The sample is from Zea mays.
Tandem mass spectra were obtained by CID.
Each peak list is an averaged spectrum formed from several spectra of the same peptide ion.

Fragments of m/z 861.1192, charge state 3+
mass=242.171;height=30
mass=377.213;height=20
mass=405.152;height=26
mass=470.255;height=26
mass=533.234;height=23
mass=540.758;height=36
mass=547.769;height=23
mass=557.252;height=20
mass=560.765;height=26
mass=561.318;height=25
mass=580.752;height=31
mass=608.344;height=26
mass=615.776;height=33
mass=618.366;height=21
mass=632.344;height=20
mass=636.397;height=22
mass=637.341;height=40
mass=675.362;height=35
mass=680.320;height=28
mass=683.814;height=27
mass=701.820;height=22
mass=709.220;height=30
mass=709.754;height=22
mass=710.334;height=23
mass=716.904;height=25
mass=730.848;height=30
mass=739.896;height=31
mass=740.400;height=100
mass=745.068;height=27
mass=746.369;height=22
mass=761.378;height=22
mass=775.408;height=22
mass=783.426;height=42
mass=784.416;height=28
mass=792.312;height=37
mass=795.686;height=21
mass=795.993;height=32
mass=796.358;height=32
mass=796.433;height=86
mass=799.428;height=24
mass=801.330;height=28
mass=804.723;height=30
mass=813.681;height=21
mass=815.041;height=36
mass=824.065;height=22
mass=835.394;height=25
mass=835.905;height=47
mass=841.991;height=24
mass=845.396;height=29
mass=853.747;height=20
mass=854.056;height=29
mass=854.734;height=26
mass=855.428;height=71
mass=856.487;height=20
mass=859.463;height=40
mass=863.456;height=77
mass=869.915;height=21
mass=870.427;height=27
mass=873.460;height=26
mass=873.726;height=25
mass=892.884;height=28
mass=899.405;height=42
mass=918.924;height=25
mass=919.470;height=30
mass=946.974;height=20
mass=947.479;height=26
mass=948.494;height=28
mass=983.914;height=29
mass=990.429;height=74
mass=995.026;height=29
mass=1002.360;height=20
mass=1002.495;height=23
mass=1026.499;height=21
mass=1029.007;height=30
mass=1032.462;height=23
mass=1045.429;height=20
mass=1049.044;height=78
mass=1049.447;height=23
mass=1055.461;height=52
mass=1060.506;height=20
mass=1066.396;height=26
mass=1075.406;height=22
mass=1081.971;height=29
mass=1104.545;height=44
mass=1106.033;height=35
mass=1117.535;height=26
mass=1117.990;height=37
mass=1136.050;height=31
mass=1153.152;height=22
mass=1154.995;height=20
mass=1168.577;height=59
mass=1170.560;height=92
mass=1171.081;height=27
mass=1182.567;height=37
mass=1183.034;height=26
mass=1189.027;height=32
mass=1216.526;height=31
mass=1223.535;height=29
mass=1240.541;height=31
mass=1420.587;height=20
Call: IKEDPSLKPILDEIEN(+0.98)GGPSAMVK [0.99]
Modified residues: deamidation on N16
Formula: C113H189N27O39S
Monoisotopic mass: 2580.3357 Da
Share of listed intensity explained: 26%
Bonds covered: 13 of 23
Order not shown by the fragments: I1-K2, D4-L7, P9-I10, L11-D12, E15-N16, P19-A21, V23-K24
Fragment annotation: 1170.560 y22 2+ | 796.433 b14 2+ | 990.429 y10 | 855.428 precursor-NH3 3+ | 1168.577 b22 2+ | 835.905 y16 2+ | 783.426 b7 | 1106.033 y21 2+ | 675.362 b12 2+ | 739.896 b13 2+ | 730.848 y14 2+ | 784.416 b7 isotope | 1171.081 y22 2+ isotope | 947.479 y18-H2O 2+ | 561.318 b10 2+ | 636.397 internal-PSLKPI | 746.369 y8 | 377.213 y3 | 946.974 b17 2+ | 632.344 y6